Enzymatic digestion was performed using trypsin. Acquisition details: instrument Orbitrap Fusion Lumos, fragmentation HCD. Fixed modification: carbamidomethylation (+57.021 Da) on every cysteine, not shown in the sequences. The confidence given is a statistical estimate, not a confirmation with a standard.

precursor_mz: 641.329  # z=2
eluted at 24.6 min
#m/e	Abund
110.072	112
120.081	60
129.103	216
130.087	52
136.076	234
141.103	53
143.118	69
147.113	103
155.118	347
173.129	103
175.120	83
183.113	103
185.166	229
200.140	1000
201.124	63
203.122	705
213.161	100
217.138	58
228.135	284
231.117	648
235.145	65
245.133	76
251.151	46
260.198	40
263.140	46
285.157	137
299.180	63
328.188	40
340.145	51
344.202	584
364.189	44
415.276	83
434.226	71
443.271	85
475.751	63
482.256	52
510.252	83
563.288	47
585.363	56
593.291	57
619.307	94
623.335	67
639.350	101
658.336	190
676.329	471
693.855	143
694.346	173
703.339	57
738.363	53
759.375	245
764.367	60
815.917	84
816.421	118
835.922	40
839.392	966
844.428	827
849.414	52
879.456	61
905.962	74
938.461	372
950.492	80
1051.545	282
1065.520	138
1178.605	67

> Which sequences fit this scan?
VMLVYGGQSAEK (0.99)

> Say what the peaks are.
  129.103 y1-H2O
  130.087 y1-NH3
  136.076 imm(Y)
  147.113 y1
  185.166 internal-LV-CO
  203.122 a2
  213.161 internal-LV
  217.138 internal-ML-CO
  231.117 b2
  235.145 internal-VY-CO
  245.133 internal-ML
  263.140 internal-VY
  344.202 b3
  415.276 a4
  434.226 y4
  443.271 b4
  619.307 y6
  676.329 y7
  839.392 y8
  938.461 y9
  1051.545 y10

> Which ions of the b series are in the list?
b2, b3 and b4.

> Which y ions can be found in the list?
y1, y4, y6, y7, y8, y9 and y10.

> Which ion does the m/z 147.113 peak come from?
At m/z 147.113: y1, corresponding to the last residue (K), charge 1+.